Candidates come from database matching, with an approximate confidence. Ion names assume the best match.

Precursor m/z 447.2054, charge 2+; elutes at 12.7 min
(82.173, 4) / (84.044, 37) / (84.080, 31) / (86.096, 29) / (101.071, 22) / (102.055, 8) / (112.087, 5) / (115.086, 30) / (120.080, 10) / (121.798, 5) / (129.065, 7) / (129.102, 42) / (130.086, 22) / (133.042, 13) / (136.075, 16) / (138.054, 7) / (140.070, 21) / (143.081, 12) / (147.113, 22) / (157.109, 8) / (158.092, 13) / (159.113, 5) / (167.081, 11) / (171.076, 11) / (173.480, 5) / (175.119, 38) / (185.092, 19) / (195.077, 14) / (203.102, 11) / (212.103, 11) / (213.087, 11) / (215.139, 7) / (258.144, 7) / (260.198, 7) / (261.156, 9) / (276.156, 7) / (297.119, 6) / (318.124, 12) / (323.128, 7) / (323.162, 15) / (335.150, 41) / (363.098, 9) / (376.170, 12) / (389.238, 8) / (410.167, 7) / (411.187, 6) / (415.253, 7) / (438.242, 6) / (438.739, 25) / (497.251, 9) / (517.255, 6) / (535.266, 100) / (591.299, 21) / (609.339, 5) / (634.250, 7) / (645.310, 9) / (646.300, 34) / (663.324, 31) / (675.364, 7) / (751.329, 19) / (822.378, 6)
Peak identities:
84.044  imm(E-H2O)
84.080  imm(K-NH3)
86.096  imm(L/I)
102.055  imm(E)
115.086  a2
129.102  y1-H2O
130.086  y1-NH3
133.042  imm(C(cam))
143.081  b2
147.113  y1
258.144  y2-H2O
276.156  y2
363.098  internal C[Carbamidomethyl]SD
376.170  y6²⁺
389.238  y3
591.299  y5
751.329  y6
Proposed sequence: AAC[Carbamidomethyl]SDLEK
Estimated probability: 0.99
PTMs: carbamidomethylation on C3; Chemical formula: C35H60N10O15S; Calculated monoisotopic mass: 892.3960 Da; Precursor error: +0.2 ppm; Intensity explained: 34%; Bonds covered: 5 of 7; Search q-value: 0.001; Protein match: LETM1-like protein (KIW84_062264, A0A9D4W7Y5); Residues: 605-612; Organism: Pisum sativum

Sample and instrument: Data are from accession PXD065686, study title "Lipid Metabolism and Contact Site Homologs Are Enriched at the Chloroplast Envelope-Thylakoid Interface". Organism(s): Lathyrus oleraceus. The sample: material: chloroplast membrane fraction; extract: sucrose gradient membrane fraction, in-gel tryptic digest. Digestion enzyme: trypsin. The data come from Orbitrap Eclipse.